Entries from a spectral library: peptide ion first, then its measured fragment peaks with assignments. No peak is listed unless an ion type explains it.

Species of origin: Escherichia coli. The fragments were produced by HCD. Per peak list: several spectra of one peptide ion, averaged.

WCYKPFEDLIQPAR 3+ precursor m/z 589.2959
101.071;9 [Q immonium]
120.081;24 [F immonium]
136.076;23 [Y immonium]
141.102;11 [internal-PA-CO]
158.092;18 [y1-NH3]
159.091;100 [W immonium]
169.097;12 [internal-PA]
175.119;73 [y1]
217.133;43 [internal-PF-CO]
229.129;12 [y2-NH3]
245.128;23 [internal-PF]
246.156;10 [y2]
290.095;10 [b2]
326.181;33 [y3-NH3]
343.208;67 [y3]
374.170;16 [internal-PFE]
392.145;10 [internal-FED]
453.256;19 [y4-H2O]
454.240;23 [y4-NH3]
471.267;32 [y4]
489.197;44 [internal-PFED]
584.350;34 [y5]
697.434;22 [y6]
812.460;12 [y7]
1185.619;19 [y10]
Probability correct: 0.99

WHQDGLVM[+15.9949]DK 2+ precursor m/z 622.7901
110.071;100 [H immonium]
129.102;47 [y1-H2O]
130.087;33 [y1-NH3]
147.113;57 [y1]
159.092;46 [W immonium]
262.140;28 [y2]
324.146;82 [b2]
345.177;33 [y3-CH4SO]
409.176;30 [y3]
614.354;15 [y6-CH4SO]
720.310;16 [b6-NH3]
729.378;17 [y7-CH4SO]
Probability correct: 0.99

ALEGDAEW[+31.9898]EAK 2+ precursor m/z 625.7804
102.055;8 [E immonium]
129.102;8 [y1-H2O]
130.086;4 [y1-NH3]
147.113;8 [y1]
157.133;100 [a2]
185.128;46 [b2]
215.139;6 [internal-LE-CO]
218.150;10 [y2]
243.133;5 [internal-LE]
284.087;9 [internal-EGD-H2O]
302.098;2 [internal-EGD]
314.171;3 [b3]
329.181;6 [y3-H2O]
347.191;6 [y3]
547.250;3 [y4-H2O]
548.240;6 [y4-NH3]
565.261;12 [y4]
676.292;4 [y5-H2O]
694.303;10 [y5]
765.340;15 [y6]
880.367;7 [y7]
937.388;33 [y8]
1048.419;10 [y9-H2O]
1066.431;30 [y9]
Probability correct: 0.99